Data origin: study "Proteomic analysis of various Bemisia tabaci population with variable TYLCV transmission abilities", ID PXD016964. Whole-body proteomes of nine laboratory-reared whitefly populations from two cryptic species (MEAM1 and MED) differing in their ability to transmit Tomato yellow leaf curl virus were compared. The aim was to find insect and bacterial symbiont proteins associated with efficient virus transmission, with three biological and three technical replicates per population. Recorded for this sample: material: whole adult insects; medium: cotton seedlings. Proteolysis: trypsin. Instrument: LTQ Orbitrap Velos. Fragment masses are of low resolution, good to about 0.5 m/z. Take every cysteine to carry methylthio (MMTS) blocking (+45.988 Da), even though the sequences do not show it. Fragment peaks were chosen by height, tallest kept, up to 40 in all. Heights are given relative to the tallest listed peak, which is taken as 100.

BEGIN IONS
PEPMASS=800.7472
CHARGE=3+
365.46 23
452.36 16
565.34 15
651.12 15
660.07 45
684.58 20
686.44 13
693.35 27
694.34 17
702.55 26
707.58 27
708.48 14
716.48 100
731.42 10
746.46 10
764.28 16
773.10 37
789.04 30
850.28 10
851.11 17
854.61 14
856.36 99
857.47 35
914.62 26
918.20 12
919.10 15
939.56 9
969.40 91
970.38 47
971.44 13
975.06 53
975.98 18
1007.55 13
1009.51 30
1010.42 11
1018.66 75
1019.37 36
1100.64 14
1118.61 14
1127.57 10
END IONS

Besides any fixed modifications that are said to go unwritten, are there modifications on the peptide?
None.

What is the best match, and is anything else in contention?
1. ISWSVIKDSMGNILYQLSSMK, very high

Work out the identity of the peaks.
452.36 y4, 565.34 y5, 693.35 y6, 856.36 y7, 969.40 y8, 914.62 y16²⁺, 1007.55 y18²⁺, 1100.64 y19²⁺, 686.44 b6, 660.07 b12²⁺, 716.48 b13²⁺, 773.10 b14²⁺, 854.61 b15²⁺, 975.06 b17²⁺, 1018.66 b18²⁺, 1127.57 b20²⁺, 707.58 b13-H2O²⁺, 1009.51 b18-H2O²⁺, 1118.61 b20-H2O²⁺, 857.47 y7 M+1, 970.38 y8 M+1

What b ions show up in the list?
b6, b12, b13, b14, b15, b17, b18 and b20.